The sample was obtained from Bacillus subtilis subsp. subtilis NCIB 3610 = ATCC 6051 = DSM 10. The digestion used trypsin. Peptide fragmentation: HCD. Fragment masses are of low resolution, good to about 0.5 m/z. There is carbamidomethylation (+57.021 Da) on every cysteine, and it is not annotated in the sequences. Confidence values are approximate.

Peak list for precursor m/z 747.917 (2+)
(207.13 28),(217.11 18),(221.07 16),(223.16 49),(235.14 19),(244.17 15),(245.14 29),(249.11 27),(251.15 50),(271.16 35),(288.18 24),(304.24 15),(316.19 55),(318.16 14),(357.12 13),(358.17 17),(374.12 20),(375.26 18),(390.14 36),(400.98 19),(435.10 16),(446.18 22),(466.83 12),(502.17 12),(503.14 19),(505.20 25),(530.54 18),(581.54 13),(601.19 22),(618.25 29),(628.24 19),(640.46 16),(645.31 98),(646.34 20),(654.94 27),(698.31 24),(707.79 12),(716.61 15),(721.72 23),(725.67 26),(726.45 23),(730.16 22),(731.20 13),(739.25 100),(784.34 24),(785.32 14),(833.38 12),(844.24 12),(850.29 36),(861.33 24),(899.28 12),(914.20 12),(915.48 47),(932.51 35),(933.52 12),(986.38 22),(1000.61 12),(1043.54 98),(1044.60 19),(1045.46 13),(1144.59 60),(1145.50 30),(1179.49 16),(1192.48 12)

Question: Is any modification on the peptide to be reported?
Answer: Negative.

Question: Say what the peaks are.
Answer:
288.18  y2+ +IR
645.31  y5+ +PFL
932.51  y7+ +MR
466.83  y7++
581.54  y10++ +TGA
654.94  y11++ +F
698.31  y12++ +S
435.10  b4+
850.29  b8+
271.16  y2-NH3+
628.24  y5-NH3+
316.19  b3-H2O+
833.38  b8-NH3+
739.25  precursor-H2O++
646.34  y5+ M+1
933.52  y7+ M+1

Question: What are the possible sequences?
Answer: VSFTGAMRPFLIR, high, 99%

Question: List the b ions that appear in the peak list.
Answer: b4 and b8.

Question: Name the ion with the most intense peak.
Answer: It is precursor-H2O++ at m/z 739.25: the whole peptide after loss of water.